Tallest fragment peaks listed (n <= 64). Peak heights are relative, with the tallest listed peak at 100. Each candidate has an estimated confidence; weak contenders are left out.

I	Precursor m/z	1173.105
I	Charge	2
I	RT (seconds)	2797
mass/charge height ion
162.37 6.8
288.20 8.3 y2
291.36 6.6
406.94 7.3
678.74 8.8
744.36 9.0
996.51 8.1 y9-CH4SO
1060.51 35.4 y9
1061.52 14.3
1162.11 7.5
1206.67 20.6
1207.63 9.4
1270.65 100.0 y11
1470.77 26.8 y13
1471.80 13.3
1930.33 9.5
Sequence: LTIAFDDVSLPLPQM(+15.99)TSPDIR
Reliability: low

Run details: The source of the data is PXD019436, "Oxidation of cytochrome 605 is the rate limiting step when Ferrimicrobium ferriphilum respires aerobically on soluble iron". Derived from Ferrimicrobium acidiphilum DSM 19497. Sample details: strain: DSM 19497; material: cells. The digestion used trypsin. Instrument: Orbitrap Fusion; fragmentation: HCD.